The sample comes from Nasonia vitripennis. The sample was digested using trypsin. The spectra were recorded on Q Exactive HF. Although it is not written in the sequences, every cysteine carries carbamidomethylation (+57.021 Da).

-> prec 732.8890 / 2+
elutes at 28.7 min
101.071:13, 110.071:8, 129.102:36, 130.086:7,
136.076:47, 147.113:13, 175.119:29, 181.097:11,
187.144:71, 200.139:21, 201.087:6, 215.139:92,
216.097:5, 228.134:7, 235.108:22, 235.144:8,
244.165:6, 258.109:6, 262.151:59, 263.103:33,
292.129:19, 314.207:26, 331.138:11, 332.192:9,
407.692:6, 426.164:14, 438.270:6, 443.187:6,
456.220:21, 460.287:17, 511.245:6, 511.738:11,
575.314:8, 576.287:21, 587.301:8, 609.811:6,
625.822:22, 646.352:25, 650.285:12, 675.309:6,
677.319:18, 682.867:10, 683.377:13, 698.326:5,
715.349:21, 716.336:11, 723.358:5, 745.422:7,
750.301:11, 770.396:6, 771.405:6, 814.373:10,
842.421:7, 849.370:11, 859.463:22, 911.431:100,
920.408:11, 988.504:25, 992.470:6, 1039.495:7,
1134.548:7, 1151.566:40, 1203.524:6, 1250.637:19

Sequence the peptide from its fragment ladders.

The precursor m/z of 732.8890 at charge 2+ translates to a neutral mass of 1463.763 Da.

y ions read from the C-terminal end; the starting point is water plus a proton (19.018):
y1 147.113: +128.095 = K
y3 332.192: +185.079 = perhaps A + N, or G + Q (order unknown)
y4 460.287: +128.095 = K
y5 575.314: +115.027 = D
y6 646.352: +71.038 = A
y7 745.422: +99.070 = V
y8 859.463: +114.041 = N
y9 988.504: +129.041 = E
y10 1151.566: +163.062 = Y
y11 1250.637: +99.071 = V
Last y ion to MH+: 214.13 = perhaps L/I + T (order unknown)

b ladder from the N-terminus, baseline proton = 1.007:
b2 215.139: +214.132 = perhaps L/I + T (order unknown)
b3 314.207: +99.068 = V

These steps get as far as [214.132]VYENVADK[185.079]K, leaving the gaps open.

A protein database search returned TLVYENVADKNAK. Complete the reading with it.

214.132 = TL (calculated 214.132)
185.079 = NA (calculated 185.080)
Calculated mass 1463.762 Da; observed 1463.763 Da.

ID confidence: 99%
Identified fragments: 129.102 y1-H2O; 130.086 y1-NH3; 136.076 immonium Y; 147.113 y1; 187.144 a2; 200.139 y2-H2O; 215.139 b2; 314.207 b3; 332.192 y3; 460.287 y4; 575.314 y5; 576.287 y10++; 625.822 y11++; 646.352 y6; 745.422 y7; 859.463 y8; 988.504 y9; 1134.548 y10-NH3; 1151.566 y10; 1250.637 y11
Probably mixed in: DFYQPHSNVDSR (2+, m/z 732.83): 175.119 y1; 262.151 y2; 263.103 b2; 426.164 b3; 677.319 y6; 911.431 y8; 1039.495 y9